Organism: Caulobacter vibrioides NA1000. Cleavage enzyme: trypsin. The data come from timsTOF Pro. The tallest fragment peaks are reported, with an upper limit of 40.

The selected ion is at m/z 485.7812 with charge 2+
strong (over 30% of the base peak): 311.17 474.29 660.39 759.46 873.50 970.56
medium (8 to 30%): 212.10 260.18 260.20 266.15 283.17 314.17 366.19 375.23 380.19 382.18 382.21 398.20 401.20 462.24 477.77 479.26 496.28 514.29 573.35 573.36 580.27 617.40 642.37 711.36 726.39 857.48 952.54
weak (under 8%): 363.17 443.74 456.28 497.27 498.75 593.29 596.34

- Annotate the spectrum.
  b2 (212.10), y2 (260.20), b3 (311.17), VVD internal (314.17), y3 (375.23), b4-H2O (380.19), b4 (398.20), SVVD internal (401.20), y4-H2O (456.28), y4 (474.29), b5-H2O (479.26), b5 (497.27), y5 (573.36), b6 (596.34), y6-H2O (642.37), y6 (660.39), b7 (711.36), y7 (759.46), y8 (873.50), prec (970.56)

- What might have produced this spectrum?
  PNVSVVDLK (confidence 99%)

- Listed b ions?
  b2, b3, b4, b5, b6 and b7.

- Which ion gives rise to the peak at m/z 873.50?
  At m/z 873.50: y8, corresponding to the last 8 residues (NVSVVDLK), charge 1+.

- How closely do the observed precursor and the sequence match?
  The calculated m/z is 485.7820, so the error is -1.7 ppm.